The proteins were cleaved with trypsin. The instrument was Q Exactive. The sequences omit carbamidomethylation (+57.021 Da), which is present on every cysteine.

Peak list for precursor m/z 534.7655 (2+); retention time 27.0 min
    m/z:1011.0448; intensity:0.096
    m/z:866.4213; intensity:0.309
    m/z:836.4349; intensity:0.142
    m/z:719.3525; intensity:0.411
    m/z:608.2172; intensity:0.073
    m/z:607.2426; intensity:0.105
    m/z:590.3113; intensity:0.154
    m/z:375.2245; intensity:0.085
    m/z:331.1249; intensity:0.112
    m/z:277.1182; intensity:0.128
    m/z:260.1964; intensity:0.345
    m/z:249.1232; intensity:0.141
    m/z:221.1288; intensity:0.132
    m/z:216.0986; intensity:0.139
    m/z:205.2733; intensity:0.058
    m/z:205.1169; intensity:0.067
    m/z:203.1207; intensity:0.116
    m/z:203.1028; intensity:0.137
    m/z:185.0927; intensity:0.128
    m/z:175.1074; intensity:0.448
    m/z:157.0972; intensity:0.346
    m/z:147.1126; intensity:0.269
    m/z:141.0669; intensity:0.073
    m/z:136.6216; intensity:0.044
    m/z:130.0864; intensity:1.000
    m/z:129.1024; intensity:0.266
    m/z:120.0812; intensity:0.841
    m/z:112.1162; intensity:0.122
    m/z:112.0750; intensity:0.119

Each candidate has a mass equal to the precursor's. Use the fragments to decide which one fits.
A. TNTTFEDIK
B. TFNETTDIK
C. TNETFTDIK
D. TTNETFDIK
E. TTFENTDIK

Final answer: E, TTFENTDIK.

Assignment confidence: almost certain
Explained peaks:
| m/z | ion |
|---|---|
| 120.08 | imm(F) |
| 129.10 | y1-H2O |
| 130.09 | y1-NH3 |
| 147.11 | y1 |
| 175.11 | a2 |
| 185.09 | b2-H2O |
| 203.10 | b2 |
| 216.10 | internal NT |
| 221.13 | internal TF-CO |
| 249.12 | internal TF |
| 260.20 | y2 |
| 277.12 | internal FE |
| 331.12 | internal NTD |
| 375.22 | y3 |
| 590.31 | y5 |
| 719.35 | y6 |
| 866.42 | y7 |